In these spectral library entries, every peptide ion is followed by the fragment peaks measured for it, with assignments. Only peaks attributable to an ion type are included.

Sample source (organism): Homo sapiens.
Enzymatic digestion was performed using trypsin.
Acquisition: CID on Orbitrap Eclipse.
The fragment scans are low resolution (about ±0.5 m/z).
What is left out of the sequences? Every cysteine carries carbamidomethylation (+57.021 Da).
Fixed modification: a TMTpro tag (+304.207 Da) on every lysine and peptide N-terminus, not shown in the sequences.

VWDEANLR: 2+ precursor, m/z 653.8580
376.3  10 (a1)
404.3  23 (b1)
473.3  43 (y4)
474.3  11 (y4 isotope)
602.3  100 (y5)
603.3  15 (y5 isotope)
645.0  27 (p-18^2)
705.4  75 (b3)
706.4  11 (b3 isotope)
834.5  28 (b4)
835.6  9 (b4 isotope)
903.4  39 (y7)
904.5  9 (y7 isotope)
905.5  13 (b5)
1019.6  17 (b6)
1132.6  17 (b7)
Match confidence: 99%

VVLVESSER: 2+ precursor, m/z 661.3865
304.2  66 (y2)
404.3  75 (b1)
478.2  60 (y4)
590.2  43 (y5-17)
616.5  37 (b3)
652.7  50 (p-18^2)
715.5  48 (b4)
844.5  81 (b5)
845.5  34 (b5 isotope)
918.5  71 (y8)
1018.6  100 (b7)
1019.6  55 (b7 isotope)
1147.7  44 (b8)
1148.7  36 (b8 isotope)
Match confidence: 99%